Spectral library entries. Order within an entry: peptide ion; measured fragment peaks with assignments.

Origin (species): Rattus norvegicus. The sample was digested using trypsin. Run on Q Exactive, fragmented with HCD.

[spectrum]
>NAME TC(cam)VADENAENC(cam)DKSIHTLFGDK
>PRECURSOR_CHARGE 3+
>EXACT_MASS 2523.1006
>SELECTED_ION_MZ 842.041
Ion m/z	RA	Annotation
262.085	100	b2
270.145	41
234.091	26	a2
1082.977	23	y19²⁺ 13C
361.154	22	b3
227.048	19
319.161	18	y3
1017.537	16	y9
466.230	16	y4
232.112	15	internal C(cam)V-CO
1145.642	15	y10
171.076	12
680.356	12	y6
817.418	11	y7
1260.650	11	y11
1082.468	11	y19²⁺
1132.512	10
147.113	8	y1
1534.704	8
210.021	8
1146.623	7
145.097	7
579.311	7	y5
260.107	7	internal C(cam)V
455.267	6
388.254	6
286.140	6	internal VAD
1046.959	6	y18²⁺
1132.022	6	y20²⁺
432.190	6	b4
300.813	6
275.171	6
1535.730	5
430.155	4	internal ADEN
867.896	4	y15²⁺
1420.685	4	y12
989.451	4	y17²⁺
143.117	4
930.501	4	y8
696.405	4
Confidence: high, 99%

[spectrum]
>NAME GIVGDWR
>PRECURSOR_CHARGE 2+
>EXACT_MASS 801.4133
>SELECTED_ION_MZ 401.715
Ion m/z	RA	Annotation
361.198	100	y2
143.118	87	a2
632.315	50	y5
175.119	38	y1
533.247	38	y4
342.148	38
171.113	22	b2
147.112	13
159.092	8	immonium W
312.139	8
197.129	7
158.092	7	y1-NH3
169.133	6
476.225	5	y3
344.170	5	y2-NH3
159.077	5
185.166	5
324.139	5
300.814	4
230.061	4
226.120	4
541.290	4
201.123	4
221.104	4
233.130	4
271.141	4
361.250	4
288.202	4
249.098	3
526.273	3
644.322	3
212.608	3
215.139	3
260.125	3
183.151	3
251.150	3
183.113	3
141.065	3
199.180	3
152.081	3
Confidence: high, 99%

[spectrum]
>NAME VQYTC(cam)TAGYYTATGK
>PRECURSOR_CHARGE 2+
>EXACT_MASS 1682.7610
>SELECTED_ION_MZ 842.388
Ion m/z	RA	Annotation
228.134	100	b2
757.391	51
211.108	42	b2-NH3
984.504	39
1456.629	37	y13
1169.618	33
1293.579	32	y12
175.120	29
618.317	28
860.409	27	y8
931.446	26	y9
289.162	24
402.161	23
1192.525	22	y11
1032.492	20	y10
305.181	20	y3
213.500	17
966.414	16
870.458	15
640.331	15	y6
1234.567	14
477.261	14	y5
186.124	13	y2-H2O
241.081	13
303.179	13
1457.594	13
444.877	13
965.415	12
300.789	12
1711.639	12
147.113	12	y1
960.486	11
1648.709	11
1282.718	11
200.139	10	a2
767.343	10
233.462	10
Confidence: high, 99%

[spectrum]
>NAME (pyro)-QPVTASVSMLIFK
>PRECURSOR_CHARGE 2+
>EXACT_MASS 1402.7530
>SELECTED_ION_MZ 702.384
Ion m/z	RA	Annotation
391.197	100	b4-H2O
924.516	75	y8
300.801	66
209.093	44	b2
183.113	43	internal VT-H2O
462.235	41	b5-H2O
738.418	34	y6
409.211	34	b4
294.181	31	y2
995.556	30	y9
837.486	29	y7
173.128	27	internal VT-CO
201.124	25	internal VT
407.265	24	y3
332.164	22	internal SML
1096.597	19	y10
147.113	17	y1
145.097	17
181.098	15	a2
500.254	13
301.189	13
518.257	12
930.872	12
595.977	12
308.161	12	b3
252.126	11
553.689	11
330.230	11
145.808	10
Confidence: high, 99%